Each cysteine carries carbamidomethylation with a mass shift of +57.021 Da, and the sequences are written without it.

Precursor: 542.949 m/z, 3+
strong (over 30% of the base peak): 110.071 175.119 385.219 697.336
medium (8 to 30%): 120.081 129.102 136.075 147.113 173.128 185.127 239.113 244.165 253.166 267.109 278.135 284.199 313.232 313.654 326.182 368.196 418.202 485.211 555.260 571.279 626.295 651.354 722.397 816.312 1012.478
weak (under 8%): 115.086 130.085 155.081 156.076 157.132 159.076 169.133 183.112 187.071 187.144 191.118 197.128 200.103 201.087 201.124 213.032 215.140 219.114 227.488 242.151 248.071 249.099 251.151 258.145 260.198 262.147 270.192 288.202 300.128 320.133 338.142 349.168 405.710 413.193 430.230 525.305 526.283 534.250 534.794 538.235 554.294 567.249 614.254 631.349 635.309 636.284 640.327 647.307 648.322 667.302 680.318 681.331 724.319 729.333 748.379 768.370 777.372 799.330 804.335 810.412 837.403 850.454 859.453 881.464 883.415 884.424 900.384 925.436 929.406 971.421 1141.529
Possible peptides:
* AKDHDPLQAPELHR - 90%
Calculated monoisotopic mass: 1625.8274 Da
Share of listed intensity explained: 18%
Bonds covered: 6 of 13
Protein's organism: Bos taurus
Precursor neutral mass: 1625.825 Da
What each peak is:
110.071: H immonium
175.119: y1
183.112: b2-17
326.182: y5^2
554.294: y4
567.249: b5
648.322: y11-17^2
651.354: y5
722.397: y6
850.454: y7
Further peaks fit a co-eluting peptide: HEAFESDLAAHQDR, charge 3, m/z 542.58; its peaks: b2 267.109, y3 418.202, b4 485.211, y4 555.260, b5 614.254, y6 697.336, b7 816.312, b8 929.406, y9 1012.478, y10 1141.529

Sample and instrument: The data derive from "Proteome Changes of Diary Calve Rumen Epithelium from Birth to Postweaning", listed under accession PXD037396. Sample organism: Bos taurus. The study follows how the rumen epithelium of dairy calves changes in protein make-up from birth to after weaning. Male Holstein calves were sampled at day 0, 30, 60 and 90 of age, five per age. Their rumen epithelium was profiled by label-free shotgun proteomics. Sample details: strain: Holstein; material: rumen epithelium. Proteolysis: trypsin. Acquired on Q Exactive HF with HCD.